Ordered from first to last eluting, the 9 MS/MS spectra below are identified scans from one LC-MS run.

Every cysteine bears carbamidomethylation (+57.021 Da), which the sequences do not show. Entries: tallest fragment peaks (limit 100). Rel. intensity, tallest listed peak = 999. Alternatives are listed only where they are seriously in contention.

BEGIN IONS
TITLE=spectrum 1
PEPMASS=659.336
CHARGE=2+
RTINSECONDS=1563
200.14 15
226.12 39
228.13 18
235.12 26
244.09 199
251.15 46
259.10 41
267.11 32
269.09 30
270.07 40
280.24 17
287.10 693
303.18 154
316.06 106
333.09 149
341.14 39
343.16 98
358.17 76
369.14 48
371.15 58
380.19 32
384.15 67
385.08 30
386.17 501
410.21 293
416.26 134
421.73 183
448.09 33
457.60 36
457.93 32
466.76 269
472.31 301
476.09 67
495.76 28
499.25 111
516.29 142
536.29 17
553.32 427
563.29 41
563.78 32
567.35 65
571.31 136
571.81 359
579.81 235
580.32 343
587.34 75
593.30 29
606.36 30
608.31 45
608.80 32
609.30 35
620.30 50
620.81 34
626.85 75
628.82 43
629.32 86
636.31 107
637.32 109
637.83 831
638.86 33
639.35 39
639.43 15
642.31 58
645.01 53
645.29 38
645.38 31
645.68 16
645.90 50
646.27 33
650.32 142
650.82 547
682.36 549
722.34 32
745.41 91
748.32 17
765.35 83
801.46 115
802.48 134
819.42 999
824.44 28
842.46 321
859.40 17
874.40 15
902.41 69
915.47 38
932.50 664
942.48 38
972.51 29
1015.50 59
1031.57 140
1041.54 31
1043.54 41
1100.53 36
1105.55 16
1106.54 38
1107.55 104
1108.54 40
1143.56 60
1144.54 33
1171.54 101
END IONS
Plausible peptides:
#1 (carb)-DQVLHEHIQR (confidence 99%)
Elemental formula: C55H88N20O18; Theoretical neutral mass: 1316.6585 Da; Explained intensity: 60%; Cleavages seen: 9 of 9
Labelled peaks:
303.18,y2
416.26,y3
553.32,y4
682.36,y5
819.42,y6
410.21,y6(2+)
932.50,y7
466.76,y7(2+)
1031.57,y8
516.29,y8(2+)
580.32,y9(2+)
287.10,b2
386.17,b3
499.25,b4
636.31,b5
765.35,b6
902.41,b7
1015.50,b8
1143.56,b9
536.29,y4-17
915.47,y7-17
571.31,y9-18(2+)
571.81,y9-17(2+)
269.09,b2-18
270.07,b2-17
369.14,b3-17
748.32,b6-17
259.10,a2
358.17,a3
608.31,a5
650.32,prec-18(2+)
650.82,prec-17(2+)
200.14,QV-28 internal
228.13,QV internal
251.15,LH internal
267.11,HE internal
380.19,LHE internal

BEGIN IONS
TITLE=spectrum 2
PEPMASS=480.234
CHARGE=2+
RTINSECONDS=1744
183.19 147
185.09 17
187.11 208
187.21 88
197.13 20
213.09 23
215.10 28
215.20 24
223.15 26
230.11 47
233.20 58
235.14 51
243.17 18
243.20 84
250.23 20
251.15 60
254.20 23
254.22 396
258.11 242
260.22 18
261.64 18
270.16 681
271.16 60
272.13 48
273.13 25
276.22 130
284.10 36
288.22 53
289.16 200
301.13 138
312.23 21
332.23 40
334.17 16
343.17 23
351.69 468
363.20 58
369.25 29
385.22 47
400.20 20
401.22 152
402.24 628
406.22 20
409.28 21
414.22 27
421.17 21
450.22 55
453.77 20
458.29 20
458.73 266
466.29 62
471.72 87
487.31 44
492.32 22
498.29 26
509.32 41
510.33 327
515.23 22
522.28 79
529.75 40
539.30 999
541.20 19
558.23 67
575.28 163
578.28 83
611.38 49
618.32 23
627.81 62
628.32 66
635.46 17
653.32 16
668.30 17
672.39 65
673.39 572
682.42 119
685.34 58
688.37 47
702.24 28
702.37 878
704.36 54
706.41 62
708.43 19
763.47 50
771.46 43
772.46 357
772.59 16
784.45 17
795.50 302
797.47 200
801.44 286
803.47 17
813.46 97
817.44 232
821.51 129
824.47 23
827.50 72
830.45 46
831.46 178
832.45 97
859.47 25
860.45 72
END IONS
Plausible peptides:
#1 (carb)-DVYHLNR (confidence 90%)
Elemental formula: C41H62N14O13; Theoretical neutral mass: 958.4621 Da; Explained intensity: 46%; Cleavages seen: 5 of 6
Labelled peaks:
289.16,y2
402.24,y3
539.30,y4
270.16,y4(2+)
702.37,y5
351.69,y5(2+)
801.44,y6
401.22,y6(2+)
258.11,b2
421.17,b3
558.23,b4
272.13,y2-17
385.22,y3-17
522.28,y4-17
261.64,y4-17(2+)
685.34,y5-17
343.17,y5-17(2+)
230.11,a2
471.72,prec-17(2+)
223.15,HL-28 internal
251.15,HL internal
273.13,YH-28 internal
301.13,YH internal
400.20,VYH internal

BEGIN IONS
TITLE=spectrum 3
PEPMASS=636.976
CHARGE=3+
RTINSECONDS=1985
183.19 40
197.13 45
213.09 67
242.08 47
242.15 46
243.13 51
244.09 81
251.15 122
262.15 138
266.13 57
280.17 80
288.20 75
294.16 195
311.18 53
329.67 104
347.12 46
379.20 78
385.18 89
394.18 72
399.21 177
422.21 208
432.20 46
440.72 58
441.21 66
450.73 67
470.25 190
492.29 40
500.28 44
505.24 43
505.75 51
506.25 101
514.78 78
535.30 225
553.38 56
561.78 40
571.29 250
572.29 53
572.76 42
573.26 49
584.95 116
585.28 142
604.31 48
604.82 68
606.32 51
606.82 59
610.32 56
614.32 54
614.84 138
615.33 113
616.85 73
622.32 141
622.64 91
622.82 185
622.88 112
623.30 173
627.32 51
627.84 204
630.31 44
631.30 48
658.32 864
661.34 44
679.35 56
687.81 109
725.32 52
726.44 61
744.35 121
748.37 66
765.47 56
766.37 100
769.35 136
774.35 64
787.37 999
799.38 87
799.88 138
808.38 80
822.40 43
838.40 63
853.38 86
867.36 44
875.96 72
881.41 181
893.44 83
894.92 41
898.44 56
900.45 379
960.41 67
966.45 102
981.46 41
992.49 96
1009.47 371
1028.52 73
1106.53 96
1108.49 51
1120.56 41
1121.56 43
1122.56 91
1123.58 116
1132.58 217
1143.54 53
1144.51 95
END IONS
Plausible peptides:
#1 (carb)-LHQLSGSDQLESTAHSR (confidence 99%)
Elemental formula: C77H125N27O30; Theoretical neutral mass: 1907.9086 Da; Explained intensity: 61%; Cleavages seen: 15 of 16
Labelled peaks:
262.15,y2
399.21,y3
470.25,y4
571.29,y5
658.32,y6
329.67,y6(2+)
787.37,y7
394.18,y7(2+)
900.45,y8
450.73,y8(2+)
1143.54,y10
687.81,y13(2+)
744.35,y14(2+)
808.38,y15(2+)
584.95,y16(3+)
294.16,b2
422.21,b3
535.30,b4
622.32,b5
679.35,b6
766.37,b7
881.41,b8
441.21,b8(2+)
1009.47,b9
505.24,b9(2+)
1122.56,b10
561.78,b10(2+)
769.35,y7-18
385.18,y7-18(2+)
505.75,y9-18(2+)
506.25,y9-17(2+)
799.38,y15-18(2+)
799.88,y15-17(2+)
604.31,b5-18
661.34,b6-18
748.37,b7-18
432.20,b8-18(2+)
631.30,prec-17(3+)
242.15,QL internal
243.13,LE internal
244.09,DQ internal
266.13,HQ internal
347.12,SGSD internal
585.28,y16(3+) isotope

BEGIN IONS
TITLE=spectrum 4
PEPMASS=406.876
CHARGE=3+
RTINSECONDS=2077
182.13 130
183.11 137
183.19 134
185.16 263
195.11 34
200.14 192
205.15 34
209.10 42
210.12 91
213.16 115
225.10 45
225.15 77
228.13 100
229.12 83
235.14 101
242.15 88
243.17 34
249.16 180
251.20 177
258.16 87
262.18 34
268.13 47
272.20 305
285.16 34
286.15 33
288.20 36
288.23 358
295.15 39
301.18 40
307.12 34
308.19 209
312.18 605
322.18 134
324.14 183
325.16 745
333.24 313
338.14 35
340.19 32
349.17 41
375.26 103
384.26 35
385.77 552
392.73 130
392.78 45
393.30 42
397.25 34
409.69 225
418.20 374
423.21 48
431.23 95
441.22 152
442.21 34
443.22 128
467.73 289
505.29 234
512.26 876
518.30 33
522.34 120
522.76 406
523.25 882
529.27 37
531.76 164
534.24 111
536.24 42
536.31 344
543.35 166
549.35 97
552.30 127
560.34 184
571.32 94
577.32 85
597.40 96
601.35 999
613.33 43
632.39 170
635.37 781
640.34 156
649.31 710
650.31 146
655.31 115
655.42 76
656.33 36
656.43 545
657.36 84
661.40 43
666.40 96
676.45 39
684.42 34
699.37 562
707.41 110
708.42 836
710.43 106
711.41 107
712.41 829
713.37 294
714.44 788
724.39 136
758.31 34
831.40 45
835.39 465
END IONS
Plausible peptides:
#1 (carb)-IQVWHAEHR (confidence 99%)
Elemental formula: C54H79N19O14; Theoretical neutral mass: 1217.6054 Da; Explained intensity: 28%; Cleavages seen: 7 of 8
Labelled peaks:
312.18,y2
441.22,y3
512.26,y4
649.31,y5
325.16,y5(2+)
835.39,y6
418.20,y6(2+)
467.73,y7(2+)
531.76,y8(2+)
285.16,b2
295.15,y2-17
423.21,y3-18
409.69,y6-17(2+)
523.25,y8-17(2+)
268.13,b2-17
338.14,HAE internal

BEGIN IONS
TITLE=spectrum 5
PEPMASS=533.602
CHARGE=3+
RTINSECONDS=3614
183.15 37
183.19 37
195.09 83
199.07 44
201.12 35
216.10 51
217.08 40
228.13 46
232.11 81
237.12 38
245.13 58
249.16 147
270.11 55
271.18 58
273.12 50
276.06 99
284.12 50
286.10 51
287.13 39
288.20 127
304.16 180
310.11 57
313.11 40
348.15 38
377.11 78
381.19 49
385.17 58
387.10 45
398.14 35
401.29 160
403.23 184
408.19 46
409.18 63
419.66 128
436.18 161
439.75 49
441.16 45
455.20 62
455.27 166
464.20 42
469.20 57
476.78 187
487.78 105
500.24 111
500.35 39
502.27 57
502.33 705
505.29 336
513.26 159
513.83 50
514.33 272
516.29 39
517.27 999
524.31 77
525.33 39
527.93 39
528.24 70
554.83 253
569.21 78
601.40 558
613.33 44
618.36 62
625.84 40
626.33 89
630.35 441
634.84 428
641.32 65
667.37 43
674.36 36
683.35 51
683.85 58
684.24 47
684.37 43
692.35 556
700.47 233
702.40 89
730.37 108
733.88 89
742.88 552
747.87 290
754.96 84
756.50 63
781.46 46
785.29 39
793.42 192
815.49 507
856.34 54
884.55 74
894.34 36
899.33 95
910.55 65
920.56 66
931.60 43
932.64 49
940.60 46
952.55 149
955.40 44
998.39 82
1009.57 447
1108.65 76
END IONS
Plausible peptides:
#1 (carb)-ATDCVGHDVVTLLR (confidence 99%)
Elemental formula: C66H111N21O23S; Theoretical neutral mass: 1597.7882 Da; Explained intensity: 51%; Cleavages seen: 12 of 13
Labelled peaks:
288.20,y2
401.29,y3
502.33,y4
601.40,y5
700.47,y6
815.49,y7
952.55,y8
476.78,y8(2+)
1009.57,y9
505.29,y9(2+)
1108.65,y10
554.83,y10(2+)
634.84,y11(2+)
692.35,y12(2+)
742.88,y13(2+)
216.10,b2
899.33,b8
998.39,b9
271.18,y2-17
625.84,y11-18(2+)
626.33,y11-17(2+)
683.35,y12-18(2+)
683.85,y12-17(2+)
733.88,y13-18(2+)
313.11,b3-18
441.16,b8-18(2+)
195.09,GH internal
199.07,TD-18 internal
201.12,VT internal
217.08,TD internal
276.06,DC internal
310.11,GHD internal
377.11,TDC internal
409.18,VGHD internal

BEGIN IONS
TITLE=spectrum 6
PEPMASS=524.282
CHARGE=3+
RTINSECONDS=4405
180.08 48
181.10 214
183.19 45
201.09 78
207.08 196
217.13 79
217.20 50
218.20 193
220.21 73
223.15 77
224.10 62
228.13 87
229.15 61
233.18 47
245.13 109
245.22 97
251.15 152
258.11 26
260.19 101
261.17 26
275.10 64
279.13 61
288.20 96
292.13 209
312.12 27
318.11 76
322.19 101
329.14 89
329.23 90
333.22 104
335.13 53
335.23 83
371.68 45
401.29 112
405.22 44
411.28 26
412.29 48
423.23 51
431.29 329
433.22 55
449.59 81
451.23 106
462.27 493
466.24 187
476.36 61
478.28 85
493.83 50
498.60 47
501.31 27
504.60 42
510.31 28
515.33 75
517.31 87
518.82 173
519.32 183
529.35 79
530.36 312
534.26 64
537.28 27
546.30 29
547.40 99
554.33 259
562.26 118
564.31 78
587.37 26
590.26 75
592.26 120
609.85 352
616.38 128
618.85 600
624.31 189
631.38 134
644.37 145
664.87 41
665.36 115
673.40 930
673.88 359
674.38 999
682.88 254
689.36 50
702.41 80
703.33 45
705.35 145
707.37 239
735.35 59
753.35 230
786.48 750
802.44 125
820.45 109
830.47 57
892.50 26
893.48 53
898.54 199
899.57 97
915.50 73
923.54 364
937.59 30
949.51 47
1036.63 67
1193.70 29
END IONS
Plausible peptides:
#1 (carb)-YQEALHLGSQLLR (confidence 99%)
Elemental formula: C69H111N21O21; Theoretical neutral mass: 1569.8263 Da; Explained intensity: 52%; Cleavages seen: 11 of 12
Labelled peaks:
288.20,y2
401.29,y3
529.35,y4
616.38,y5
673.40,y6
786.48,y7
923.54,y8
462.27,y8(2+)
1036.63,y9
518.82,y9(2+)
554.33,y10(2+)
618.85,y11(2+)
682.88,y12(2+)
207.08,b1
335.13,b2
510.31,y9-17(2+)
609.85,y11-18(2+)
673.88,y12-18(2+)
674.38,y12-17(2+)
318.11,b2-17
201.09,EA internal
223.15,LH-28 internal
251.15,LH internal
258.11,QE internal
322.19,ALH internal
329.14,QEA internal
451.23,EALH internal
519.32,y9(2+) isotope

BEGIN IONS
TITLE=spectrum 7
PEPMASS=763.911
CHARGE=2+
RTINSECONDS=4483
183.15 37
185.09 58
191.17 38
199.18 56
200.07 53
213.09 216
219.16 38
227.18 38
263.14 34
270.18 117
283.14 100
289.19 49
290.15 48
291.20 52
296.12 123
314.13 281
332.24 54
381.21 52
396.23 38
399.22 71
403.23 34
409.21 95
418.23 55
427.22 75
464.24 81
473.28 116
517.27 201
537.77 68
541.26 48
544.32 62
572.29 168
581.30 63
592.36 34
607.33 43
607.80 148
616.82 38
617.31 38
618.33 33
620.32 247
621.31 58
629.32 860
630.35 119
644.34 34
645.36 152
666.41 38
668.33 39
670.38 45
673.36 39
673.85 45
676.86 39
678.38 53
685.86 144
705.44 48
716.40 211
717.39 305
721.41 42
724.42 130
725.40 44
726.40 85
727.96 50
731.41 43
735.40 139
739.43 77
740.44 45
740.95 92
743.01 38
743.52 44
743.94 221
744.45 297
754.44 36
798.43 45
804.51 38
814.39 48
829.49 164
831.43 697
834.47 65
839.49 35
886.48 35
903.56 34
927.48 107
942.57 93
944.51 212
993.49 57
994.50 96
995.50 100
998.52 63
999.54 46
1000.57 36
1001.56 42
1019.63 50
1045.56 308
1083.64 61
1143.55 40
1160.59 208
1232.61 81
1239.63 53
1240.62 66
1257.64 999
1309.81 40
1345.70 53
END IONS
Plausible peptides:
#1 (carb)-LLPDTINSINLDR (confidence 99%)
Elemental formula: C65H111N19O23; Theoretical neutral mass: 1525.8100 Da; Explained intensity: 53%; Cleavages seen: 11 of 12
Labelled peaks:
290.15,y2
403.23,y3
517.27,y4
630.35,y5
717.39,y6
831.43,y7
944.51,y8
1045.56,y9
1160.59,y10
1257.64,y11
629.32,y11(2+)
685.86,y12(2+)
270.18,b2
1143.55,y10-17
572.29,y10-17(2+)
1239.63,y11-18
1240.62,y11-17
620.32,y11-18(2+)
676.86,y12-18(2+)
678.38,b6-18
185.09,PD-28 internal
213.09,PD internal
296.12,PDT-18 internal
314.13,PDT internal
427.22,LPDT internal
541.26,PDTIN internal

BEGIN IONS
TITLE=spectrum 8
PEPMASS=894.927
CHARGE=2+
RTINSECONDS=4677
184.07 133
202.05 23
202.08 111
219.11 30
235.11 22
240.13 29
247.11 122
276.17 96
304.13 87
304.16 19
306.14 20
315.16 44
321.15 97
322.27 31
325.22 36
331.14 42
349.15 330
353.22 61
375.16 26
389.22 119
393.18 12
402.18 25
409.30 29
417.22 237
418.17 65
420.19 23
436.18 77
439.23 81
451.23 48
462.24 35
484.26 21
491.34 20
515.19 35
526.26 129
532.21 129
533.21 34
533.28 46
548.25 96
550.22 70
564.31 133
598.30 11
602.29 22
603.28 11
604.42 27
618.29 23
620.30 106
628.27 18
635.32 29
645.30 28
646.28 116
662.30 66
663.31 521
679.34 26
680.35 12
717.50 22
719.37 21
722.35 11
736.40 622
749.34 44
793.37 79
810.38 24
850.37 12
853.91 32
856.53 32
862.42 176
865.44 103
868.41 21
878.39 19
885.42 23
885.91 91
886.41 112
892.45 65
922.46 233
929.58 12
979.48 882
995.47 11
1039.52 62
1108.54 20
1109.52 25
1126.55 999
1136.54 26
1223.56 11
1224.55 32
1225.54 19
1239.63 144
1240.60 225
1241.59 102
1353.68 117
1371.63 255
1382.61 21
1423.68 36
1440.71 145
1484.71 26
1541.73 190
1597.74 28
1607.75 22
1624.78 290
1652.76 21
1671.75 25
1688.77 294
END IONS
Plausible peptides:
#1 (carb)-SAFSNLFGGEPLSYTR (confidence 99%)
Elemental formula: C80H117N21O26; Theoretical neutral mass: 1787.8479 Da; Explained intensity: 59%; Cleavages seen: 12 of 15
Labelled peaks:
276.17,y2
439.23,y3
526.26,y4
736.40,y6
865.44,y7
922.46,y8
979.48,y9
1126.55,y10
1239.63,y11
1353.68,y12
1440.71,y13
202.08,b2
349.15,b3
436.18,b4
550.22,b5
663.31,b6
810.38,b7
719.37,y6-17
1108.54,y10-18
1109.52,y10-17
1423.68,y13-17
184.07,b2-18
331.14,b3-18
418.17,b4-18
532.21,b5-18
645.30,b6-18
646.28,b6-17
850.37,b8-17
321.15,a3
635.32,a6
886.41,prec-17(2+)
219.11,AF internal
235.11,FS internal
306.14,AFS internal
315.16,SNL internal
420.19,AFSN internal
462.24,FSNL internal

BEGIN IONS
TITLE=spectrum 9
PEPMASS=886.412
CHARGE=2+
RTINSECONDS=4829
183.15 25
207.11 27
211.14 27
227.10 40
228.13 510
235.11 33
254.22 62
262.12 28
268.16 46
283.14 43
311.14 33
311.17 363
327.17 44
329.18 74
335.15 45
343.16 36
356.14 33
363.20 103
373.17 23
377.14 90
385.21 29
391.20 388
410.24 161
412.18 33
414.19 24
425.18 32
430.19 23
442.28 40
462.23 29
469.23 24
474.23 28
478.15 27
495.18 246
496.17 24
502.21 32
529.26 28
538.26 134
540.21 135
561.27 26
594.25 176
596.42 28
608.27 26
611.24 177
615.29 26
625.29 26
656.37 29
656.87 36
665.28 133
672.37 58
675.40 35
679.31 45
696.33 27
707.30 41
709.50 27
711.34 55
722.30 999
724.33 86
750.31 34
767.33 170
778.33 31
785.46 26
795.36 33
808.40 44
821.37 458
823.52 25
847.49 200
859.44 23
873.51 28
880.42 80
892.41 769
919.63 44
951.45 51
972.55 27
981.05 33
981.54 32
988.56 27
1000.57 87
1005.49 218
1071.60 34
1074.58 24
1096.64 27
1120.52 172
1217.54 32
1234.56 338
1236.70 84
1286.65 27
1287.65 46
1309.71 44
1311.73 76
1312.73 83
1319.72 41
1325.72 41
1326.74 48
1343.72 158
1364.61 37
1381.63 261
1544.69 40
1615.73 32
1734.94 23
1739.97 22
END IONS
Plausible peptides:
#1 (carb)-LAYFNDIAVGAVCCR (confidence 99%)
Elemental formula: C76H118N22O23S2; Theoretical neutral mass: 1770.8182 Da; Explained intensity: 64%; Cleavages seen: 13 of 14
Labelled peaks:
335.15,y2
495.18,y3
594.25,y4
665.28,y5
722.30,y6
821.37,y7
892.41,y8
1005.49,y9
1120.52,y10
1234.56,y11
1381.63,y12
1544.69,y13
1615.73,y14
228.13,b2
391.20,b3
538.26,b4
767.33,b6
880.42,b7
951.45,b8
478.15,y3-17
1217.54,y11-17
1364.61,y12-17
750.31,b6-17
363.20,a3
207.11,AY-28 internal
235.11,AY internal
262.12,FN internal
283.14,YF-28 internal
311.14,YF internal
343.16,NDI internal
377.14,FND internal
414.19,NDIA internal
425.18,YFN internal
540.21,YFND internal

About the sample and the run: The biological material was derived from Homo sapiens. Conditions of this sample: strain: BT-474; material: cultured breast cancer cells; extract: full proteome, hydrophilic strong anion exchange fractionation; fraction: 9. Protease for the digest: trypsin. Method used for fragmentation: HCD.